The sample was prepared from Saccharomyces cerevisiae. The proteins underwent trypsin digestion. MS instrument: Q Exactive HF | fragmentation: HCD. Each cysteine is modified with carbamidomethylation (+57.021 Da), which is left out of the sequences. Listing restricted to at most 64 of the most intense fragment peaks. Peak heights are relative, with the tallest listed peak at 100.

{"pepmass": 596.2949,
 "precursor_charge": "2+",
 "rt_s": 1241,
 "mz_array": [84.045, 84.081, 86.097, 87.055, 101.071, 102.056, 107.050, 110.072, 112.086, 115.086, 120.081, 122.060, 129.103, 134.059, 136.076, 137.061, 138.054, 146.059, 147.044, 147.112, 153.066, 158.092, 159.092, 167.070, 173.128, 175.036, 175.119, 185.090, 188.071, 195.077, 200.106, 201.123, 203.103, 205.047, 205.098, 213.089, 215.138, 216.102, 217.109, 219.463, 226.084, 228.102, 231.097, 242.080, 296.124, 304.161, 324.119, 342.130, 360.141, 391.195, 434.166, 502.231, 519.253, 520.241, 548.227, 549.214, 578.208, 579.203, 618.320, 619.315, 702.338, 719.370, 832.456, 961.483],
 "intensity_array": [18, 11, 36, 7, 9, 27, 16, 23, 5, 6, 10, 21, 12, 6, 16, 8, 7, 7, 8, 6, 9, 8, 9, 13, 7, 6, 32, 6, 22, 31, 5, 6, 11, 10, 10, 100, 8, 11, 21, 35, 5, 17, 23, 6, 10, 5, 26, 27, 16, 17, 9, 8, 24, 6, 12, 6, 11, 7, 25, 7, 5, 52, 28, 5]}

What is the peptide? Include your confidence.
#1 (ac)-STELTVQSER | confident

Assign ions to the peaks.
  175.119 y1
  304.161 y2
  391.195 y3
  519.253 y4
  618.320 y5
  719.370 y6
  832.456 y7
  961.483 y8
  231.097 b2
  360.141 b3
  158.092 y1-17
  502.231 y4-17
  702.338 y6-17
  213.089 b2-18
  342.130 b3-18
  102.056 a1
  203.103 a2
  173.128 int. TV-28
  201.123 int. TV
  215.138 int. LT
  84.045 immonium E-18
  86.097 immonium L/I
  101.071 immonium Q
  112.086 immonium R-17

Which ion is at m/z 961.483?
What appears at m/z 961.483 is y8, namely the last 8 residues (ELTVQSER), charge 1+.

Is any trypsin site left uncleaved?
No site was missed.

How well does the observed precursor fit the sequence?
The theoretical m/z is 596.2962, which gives an error of -2.2 ppm.

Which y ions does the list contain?
y1, y2, y3, y4, y5, y6, y7 and y8.